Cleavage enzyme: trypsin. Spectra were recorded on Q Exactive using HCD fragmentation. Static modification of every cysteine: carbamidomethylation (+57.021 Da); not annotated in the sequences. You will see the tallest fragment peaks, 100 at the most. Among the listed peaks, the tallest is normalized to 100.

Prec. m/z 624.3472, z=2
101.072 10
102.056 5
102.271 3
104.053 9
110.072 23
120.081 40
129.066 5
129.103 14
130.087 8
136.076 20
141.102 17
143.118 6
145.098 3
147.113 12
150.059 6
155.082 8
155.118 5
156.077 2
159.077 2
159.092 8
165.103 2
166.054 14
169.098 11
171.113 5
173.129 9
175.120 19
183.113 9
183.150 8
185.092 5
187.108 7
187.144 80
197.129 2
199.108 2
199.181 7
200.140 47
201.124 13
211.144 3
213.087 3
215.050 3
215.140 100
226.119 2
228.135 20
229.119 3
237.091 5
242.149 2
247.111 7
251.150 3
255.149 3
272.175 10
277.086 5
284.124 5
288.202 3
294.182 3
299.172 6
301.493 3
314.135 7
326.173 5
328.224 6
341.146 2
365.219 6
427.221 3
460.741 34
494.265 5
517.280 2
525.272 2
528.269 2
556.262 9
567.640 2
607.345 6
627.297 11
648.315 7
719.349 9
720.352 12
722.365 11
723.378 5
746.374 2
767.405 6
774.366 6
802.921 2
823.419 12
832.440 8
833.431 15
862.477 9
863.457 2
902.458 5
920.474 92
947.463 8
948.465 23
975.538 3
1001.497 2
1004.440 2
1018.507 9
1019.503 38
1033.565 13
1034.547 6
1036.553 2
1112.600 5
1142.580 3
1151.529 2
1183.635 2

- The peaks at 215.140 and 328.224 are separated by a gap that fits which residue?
  Gap of 113.084 observed, consistent with residue mass 113.084 for leucine or isoleucine (L/I).

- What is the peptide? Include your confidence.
  TLIPTDLEAFK
Probability correct: 99%

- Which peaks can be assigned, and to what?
  b2 215.140; y8 920.474; a2 187.144; immonium F 120.081; y8^2 460.741; y1-H2O 129.103; y9 1033.565; internal DL-CO 201.124; y1 147.113; y7 823.419; internal PTDLEA 627.297; internal PTDLE 556.262; internal IP-CO 183.150; y1-NH3 130.087; internal PTD 314.135; y3 365.219; y5 607.345; b3 328.224; y4 494.265; immonium E 102.056; internal PT-CO 171.113; y8-H2O 902.458; internal IPTD 427.221; internal DL 229.119; internal IP 211.144; y2 294.182; internal PT 199.108; y9^2 517.280; b2-H2O 197.129

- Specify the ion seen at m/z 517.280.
  m/z: 517.280 | Ion: y9^2 | Description: the last 9 residues (IPTDLEAFK), charge 2+